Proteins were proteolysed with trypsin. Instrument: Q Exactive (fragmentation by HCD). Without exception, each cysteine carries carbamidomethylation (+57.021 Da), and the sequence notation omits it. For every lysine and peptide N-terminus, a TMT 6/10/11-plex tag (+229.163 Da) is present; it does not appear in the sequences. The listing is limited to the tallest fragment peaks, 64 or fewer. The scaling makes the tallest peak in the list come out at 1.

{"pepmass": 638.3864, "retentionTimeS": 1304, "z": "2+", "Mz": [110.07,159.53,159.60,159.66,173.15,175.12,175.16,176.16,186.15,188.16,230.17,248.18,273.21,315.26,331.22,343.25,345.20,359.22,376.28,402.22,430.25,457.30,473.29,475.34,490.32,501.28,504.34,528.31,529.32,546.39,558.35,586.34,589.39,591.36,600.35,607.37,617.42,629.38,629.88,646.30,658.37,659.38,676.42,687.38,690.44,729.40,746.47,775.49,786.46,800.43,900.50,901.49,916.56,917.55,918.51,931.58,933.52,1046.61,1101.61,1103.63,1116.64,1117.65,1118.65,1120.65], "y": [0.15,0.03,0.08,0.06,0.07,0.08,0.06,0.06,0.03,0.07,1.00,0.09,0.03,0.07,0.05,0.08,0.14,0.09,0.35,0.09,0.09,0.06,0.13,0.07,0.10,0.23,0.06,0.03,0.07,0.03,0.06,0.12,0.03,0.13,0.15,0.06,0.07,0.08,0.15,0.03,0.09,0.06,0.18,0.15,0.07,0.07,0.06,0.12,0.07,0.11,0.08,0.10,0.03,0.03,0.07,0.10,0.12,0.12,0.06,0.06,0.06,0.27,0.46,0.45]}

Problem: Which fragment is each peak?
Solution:
* 376.28 = y1
* 490.32 = y2
* 589.39 = y3
* 676.42 = y4
* 775.49 = y5
* 931.58 = y7
* 345.20 = b1
* 402.22 = b2
* 501.28 = b3
* 600.35 = b4
* 687.38 = b5
* 786.46 = b6
* 900.50 = b7
* 659.38 = y4-NH3
* 473.29 = a3
* 629.38 = parent-H2O²⁺
* 629.88 = parent-NH3²⁺
* 230.17 = whole tag

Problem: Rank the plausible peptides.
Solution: DGVVSVNK, 99%

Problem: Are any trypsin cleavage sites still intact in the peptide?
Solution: No missed cleavages.

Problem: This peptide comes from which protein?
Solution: Nidogen-2 (NID2, Q14112), residues 1336 to 1343.

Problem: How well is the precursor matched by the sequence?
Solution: m/z calculated: 638.3873. Resulting error: -1.4 ppm.